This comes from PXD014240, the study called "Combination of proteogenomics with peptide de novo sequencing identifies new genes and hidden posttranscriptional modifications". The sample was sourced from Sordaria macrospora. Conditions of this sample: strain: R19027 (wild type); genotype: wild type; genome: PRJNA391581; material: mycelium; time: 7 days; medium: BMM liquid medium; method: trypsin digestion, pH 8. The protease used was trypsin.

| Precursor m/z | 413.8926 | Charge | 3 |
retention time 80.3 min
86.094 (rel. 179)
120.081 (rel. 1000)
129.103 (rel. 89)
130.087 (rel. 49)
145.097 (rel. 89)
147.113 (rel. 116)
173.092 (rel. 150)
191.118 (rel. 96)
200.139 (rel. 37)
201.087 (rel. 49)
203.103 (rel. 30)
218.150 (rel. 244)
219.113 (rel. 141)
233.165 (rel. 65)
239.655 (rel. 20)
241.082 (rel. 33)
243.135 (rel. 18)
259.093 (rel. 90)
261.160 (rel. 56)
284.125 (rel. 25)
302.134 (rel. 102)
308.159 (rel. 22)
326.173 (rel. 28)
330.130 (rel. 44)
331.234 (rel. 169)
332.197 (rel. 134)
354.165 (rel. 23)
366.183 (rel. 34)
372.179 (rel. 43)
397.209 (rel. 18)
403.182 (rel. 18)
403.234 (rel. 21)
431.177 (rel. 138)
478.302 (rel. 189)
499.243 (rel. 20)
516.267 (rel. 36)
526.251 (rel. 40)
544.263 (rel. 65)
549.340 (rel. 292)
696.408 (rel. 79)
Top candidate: TAEELFAFLAK
Chance of being right: 99%
Precursor error: +1.0 ppm | Matched intensity: 97% | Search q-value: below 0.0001 | Protein: glucokinase (SMACR_01265, A0A8S8ZXR2) | Location: 304-314 | Protein's organism: Sordaria macrospora
Explained peaks:
86.094 → imm L/I
120.081 → imm F
129.103 → y1-18
130.087 → y1-17
145.097 → a2
147.113 → y1
173.092 → b2
191.118 → internal-FA-28
200.139 → y2-18
201.087 → internal-AE
218.150 → y2
219.113 → internal-FA
233.165 → internal-LF-28
239.655 → y4^2
241.082 → internal-EE-18
243.135 → internal-EL
259.093 → internal-EE
261.160 → internal-LF
284.125 → b3-18
302.134 → b3
330.130 → internal-AEE
331.234 → y3
332.197 → internal-LFA
354.165 → internal-EEL-18
366.183 → internal-FAF
372.179 → internal-EEL
403.182 → a4
403.234 → internal-AFLA
431.177 → b4
478.302 → y4
516.267 → a5
526.251 → b5-18
544.263 → b5
549.340 → y5
696.408 → y6